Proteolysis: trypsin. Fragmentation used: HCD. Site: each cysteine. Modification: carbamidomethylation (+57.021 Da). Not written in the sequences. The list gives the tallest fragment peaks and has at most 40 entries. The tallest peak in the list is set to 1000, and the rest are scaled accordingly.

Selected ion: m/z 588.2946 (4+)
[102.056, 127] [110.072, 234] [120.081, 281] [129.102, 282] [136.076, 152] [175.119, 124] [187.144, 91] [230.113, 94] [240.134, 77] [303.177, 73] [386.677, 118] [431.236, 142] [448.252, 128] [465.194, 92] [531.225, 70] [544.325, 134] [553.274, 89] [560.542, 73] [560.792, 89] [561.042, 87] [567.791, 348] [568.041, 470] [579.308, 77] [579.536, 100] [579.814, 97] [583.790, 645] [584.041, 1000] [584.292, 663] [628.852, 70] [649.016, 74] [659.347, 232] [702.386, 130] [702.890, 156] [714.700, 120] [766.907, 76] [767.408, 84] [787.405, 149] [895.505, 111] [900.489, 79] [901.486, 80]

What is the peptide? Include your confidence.
EEM(+15.99)KFHEFVEKLQDIQQR
Assignment confidence: 99%

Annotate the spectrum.
102.056: a1 | 110.072: H immonium | 120.081: F immonium | 175.119: y1 | 303.177: y2 | 431.236: y3 | 465.194: b7-H2O²⁺ | 544.325: y4 | 583.790: precursor-H2O⁴⁺ | 584.041: precursor-NH3⁴⁺ | 584.292: precursor-NH3⁴⁺+i | 628.852: y10²⁺ | 649.016: y15³⁺ | 659.347: y5 | 702.386: y11²⁺ | 702.890: y11²⁺+i | 766.907: y12²⁺ | 767.408: y12²⁺+i | 787.405: y6 | 900.489: y7 | 901.486: y7+i

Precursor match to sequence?
Theoretical m/z = 588.2929, thus error = +3.0 ppm.